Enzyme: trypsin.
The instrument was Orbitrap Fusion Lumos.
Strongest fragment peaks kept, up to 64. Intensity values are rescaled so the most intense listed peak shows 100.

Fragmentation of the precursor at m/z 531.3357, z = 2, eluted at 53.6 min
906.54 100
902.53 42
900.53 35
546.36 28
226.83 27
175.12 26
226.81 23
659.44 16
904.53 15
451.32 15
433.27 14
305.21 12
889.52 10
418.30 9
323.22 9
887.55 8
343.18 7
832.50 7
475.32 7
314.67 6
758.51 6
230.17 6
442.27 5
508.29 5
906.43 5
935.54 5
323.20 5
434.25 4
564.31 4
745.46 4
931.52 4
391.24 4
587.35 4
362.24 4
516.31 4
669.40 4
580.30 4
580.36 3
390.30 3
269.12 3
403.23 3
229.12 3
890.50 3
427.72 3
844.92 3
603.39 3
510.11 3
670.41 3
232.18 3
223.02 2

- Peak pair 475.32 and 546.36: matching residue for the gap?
  They sit 71.04 apart, and that matches alanine (A) (residue mass 71.04).

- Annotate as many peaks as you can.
    175.12 y(1)
  403.23 y(3)
  516.31 y(4)
  587.35 y(5)
  362.24 b(1)
  475.32 b(2)
  546.36 b(3)
  659.44 b(4)
  758.51 b(5)
  887.55 b(6)
  305.21 whole tag

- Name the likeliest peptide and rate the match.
  (+304.21)-GIAIVER
Certainty: probable, 95%

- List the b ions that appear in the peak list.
  b1, b2, b3, b4, b5 and b6.

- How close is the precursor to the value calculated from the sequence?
  The calculated value is m/z 531.3355, and the resulting error is +0.3 ppm.

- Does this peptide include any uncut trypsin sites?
  The peptide contains none.

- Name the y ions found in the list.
  y1, y3, y4 and y5.